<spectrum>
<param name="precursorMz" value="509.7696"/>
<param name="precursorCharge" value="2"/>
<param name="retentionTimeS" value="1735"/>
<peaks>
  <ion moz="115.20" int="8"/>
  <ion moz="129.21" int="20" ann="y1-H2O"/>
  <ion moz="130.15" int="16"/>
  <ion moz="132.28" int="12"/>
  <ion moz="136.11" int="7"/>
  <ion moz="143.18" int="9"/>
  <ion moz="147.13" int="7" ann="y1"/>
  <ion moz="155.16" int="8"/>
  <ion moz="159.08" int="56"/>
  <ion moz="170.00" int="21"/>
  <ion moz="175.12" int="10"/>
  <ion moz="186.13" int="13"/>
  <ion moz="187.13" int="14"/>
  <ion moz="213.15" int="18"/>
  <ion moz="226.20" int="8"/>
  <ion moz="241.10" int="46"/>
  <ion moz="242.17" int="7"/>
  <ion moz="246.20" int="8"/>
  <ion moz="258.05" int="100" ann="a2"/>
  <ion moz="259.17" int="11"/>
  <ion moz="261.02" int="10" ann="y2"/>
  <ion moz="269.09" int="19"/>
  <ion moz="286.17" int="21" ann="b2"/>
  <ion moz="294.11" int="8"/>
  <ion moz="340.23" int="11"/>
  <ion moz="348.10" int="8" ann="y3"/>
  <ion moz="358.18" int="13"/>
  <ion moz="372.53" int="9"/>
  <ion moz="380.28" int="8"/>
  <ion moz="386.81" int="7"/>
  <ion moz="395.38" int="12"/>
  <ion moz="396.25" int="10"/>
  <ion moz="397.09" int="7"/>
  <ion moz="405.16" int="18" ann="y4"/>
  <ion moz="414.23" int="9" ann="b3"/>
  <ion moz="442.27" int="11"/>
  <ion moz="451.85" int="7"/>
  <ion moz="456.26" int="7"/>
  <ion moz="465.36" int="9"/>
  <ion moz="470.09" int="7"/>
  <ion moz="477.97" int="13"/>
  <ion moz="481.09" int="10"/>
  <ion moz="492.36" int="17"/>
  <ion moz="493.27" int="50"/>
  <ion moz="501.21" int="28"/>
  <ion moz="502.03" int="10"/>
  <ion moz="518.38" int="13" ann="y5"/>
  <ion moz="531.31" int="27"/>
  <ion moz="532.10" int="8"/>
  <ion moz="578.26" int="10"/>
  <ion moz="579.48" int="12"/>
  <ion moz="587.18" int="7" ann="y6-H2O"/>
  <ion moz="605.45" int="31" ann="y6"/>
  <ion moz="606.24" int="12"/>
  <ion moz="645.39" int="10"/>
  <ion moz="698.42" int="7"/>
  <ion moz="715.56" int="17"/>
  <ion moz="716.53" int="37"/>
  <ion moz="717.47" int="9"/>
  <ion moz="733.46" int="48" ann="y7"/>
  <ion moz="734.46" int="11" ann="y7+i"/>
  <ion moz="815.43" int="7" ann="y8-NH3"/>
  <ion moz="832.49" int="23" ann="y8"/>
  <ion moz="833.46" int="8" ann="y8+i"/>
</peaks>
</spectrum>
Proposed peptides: {"WVQSLGSNK": "firm, 99%"}
Molecular formula: C45H71N13O14; Matched intensity: 33%; Bonds covered: 8 of 8; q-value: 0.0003; Measured neutral mass: 1017.525 Da; Order taken from the database: none

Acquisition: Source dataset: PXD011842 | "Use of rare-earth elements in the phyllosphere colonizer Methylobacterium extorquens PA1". Taxon: Methylorubrum extorquens PA1. Sample details: strain: PA1; material: bacterial cells. Proteolysis: trypsin. Tandem mass spectra were obtained on Orbitrap Fusion by means of HCD fragmentation. Fragments were measured at unit resolution, so match them within 0.5 m/z.